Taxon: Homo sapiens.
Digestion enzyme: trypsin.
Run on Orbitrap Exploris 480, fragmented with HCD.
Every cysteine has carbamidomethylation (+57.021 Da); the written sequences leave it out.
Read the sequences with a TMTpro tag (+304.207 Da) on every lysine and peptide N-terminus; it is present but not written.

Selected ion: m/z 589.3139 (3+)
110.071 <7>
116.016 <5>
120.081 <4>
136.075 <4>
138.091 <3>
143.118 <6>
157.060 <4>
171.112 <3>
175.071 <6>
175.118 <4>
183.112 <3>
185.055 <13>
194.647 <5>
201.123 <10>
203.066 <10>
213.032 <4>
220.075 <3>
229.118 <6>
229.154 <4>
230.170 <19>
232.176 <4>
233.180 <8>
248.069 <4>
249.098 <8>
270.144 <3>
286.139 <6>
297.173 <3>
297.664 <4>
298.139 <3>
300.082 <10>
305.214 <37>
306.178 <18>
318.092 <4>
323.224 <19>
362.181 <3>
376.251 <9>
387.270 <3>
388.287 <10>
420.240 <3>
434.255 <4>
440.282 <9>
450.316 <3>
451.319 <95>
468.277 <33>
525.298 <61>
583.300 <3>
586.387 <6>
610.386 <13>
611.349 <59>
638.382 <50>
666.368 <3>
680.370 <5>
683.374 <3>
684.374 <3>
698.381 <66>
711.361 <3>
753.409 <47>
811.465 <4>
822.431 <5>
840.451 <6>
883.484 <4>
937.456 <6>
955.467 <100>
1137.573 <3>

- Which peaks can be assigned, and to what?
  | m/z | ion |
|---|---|
| 451.319 | y1 |
| 611.349 | y2 |
| 306.178 | y2²⁺ |
| 698.381 | y3 |
| 811.465 | y4 |
| 468.277 | b1 |
| 525.298 | b2 |
| 638.382 | b3 |
| 753.409 | b4 |
| 955.467 | b6 |
| 297.664 | y2-NH3²⁺ |
| 680.370 | y3-H2O |
| 822.431 | b5-H2O |
| 937.456 | b6-H2O |
| 1137.573 | b8-H2O |
| 440.282 | a1 |
| 610.386 | a3 |
| 143.118 | GL-CO internal |
| 171.112 | GL internal |
| 175.071 | DS-CO internal |
| 183.112 | LS-H2O internal |
| 185.055 | DS-H2O internal |
| 201.123 | LS internal |
| 203.066 | DS internal |
| 220.075 | SC-CO internal |
| 229.118 | LD internal |
| 248.069 | SC internal |
| 286.139 | GLD internal |
| 300.082 | DSD-H2O internal |
| 318.092 | DSD internal |
| 136.075 | Y immonium |
| 305.214 | tag ion |

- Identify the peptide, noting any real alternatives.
  YGLDSDLSCK
Probability correct: 0.99

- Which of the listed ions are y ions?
  y1, y2, y3 and y4.